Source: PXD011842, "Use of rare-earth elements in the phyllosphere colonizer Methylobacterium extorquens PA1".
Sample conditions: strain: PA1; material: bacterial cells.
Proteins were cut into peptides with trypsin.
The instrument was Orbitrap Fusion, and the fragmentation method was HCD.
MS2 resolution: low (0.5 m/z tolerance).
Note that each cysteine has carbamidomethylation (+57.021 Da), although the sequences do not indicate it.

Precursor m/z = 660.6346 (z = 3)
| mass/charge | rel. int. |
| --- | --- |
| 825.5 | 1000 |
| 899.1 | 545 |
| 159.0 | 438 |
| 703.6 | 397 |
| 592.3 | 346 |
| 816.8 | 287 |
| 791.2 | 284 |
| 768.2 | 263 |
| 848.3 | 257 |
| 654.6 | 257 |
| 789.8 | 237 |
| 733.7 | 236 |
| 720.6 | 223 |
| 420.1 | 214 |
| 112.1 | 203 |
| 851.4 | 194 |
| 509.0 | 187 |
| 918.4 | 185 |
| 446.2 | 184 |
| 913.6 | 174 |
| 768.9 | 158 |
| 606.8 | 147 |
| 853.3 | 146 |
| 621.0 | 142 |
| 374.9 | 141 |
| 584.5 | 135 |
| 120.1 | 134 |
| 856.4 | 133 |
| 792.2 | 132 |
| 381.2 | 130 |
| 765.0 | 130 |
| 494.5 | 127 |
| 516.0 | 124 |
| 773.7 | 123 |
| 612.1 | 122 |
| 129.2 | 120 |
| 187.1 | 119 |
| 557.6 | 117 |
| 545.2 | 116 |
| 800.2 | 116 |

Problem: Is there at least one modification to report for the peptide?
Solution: The answer is no.

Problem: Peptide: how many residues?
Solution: It contains 18 residues.

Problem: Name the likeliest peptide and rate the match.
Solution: SGWDEADRVLMQGDASSR
Reliability: 99%

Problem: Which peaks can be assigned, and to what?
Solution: 825.5 = y15(2+), 159.0 = imm. W, 703.6 = y13(2+), 592.3 = y6, 768.2 = y14(2+), 720.6 = y7, 420.1 = y4, 851.4 = y8, 509.0 = b9(2+), 918.4 = y16(2+), 446.2 = b4

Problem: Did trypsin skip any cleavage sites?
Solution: Missed after R8; count 1.

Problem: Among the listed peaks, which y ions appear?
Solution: y4, y6, y7, y8, y13, y14, y15 and y16.

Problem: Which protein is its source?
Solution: tRNA threonylcarbamoyladenosine biosynthesis protein TsaE (tsaE, A0AAX3WDT5), residues 193 to 210; number of other genes with the same peptide: 1.

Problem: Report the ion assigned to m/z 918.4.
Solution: That peak, m/z 918.4, is y16(2+): the last 16 residues (WDEADRVLMQGDASSR), charge 2+.